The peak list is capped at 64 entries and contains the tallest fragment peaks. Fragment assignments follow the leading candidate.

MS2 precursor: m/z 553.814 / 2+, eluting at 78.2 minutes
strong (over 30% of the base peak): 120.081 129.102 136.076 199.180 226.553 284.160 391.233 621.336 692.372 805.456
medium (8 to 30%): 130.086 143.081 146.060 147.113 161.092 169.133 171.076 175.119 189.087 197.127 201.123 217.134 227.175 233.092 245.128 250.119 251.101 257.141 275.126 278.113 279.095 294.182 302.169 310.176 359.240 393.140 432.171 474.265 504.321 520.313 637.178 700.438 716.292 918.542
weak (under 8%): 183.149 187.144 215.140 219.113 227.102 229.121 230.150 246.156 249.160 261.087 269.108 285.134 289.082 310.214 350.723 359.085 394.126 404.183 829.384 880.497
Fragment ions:
- F immonium, 120.081
- a2, 161.092
- b2-H2O, 171.076
- y1, 175.119
- b2, 189.087
- y2, 246.156
- b3-H2O, 284.160
- b3, 302.169
- y3, 359.240
- y4, 474.265
- y5, 621.336
- y6, 692.372
- y7, 805.456
- y8, 918.542
Best candidate: STLLAFDIAR, secure
Modifications: none
Calculated monoisotopic mass: 1105.6132 Da
Backbone bonds with an ion: 8 of 9
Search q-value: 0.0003
Protein's organism: Fervidobacterium pennivorans
Precursor neutral mass: 1105.613 Da

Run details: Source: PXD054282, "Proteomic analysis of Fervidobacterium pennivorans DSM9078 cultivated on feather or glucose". Sample organism: Fervidobacterium pennivorans DSM 9078. Sample details: strain: DSM 9078; genome: CP003260. The protease here was trypsin. Mass spectrometer: Orbitrap Exploris 480.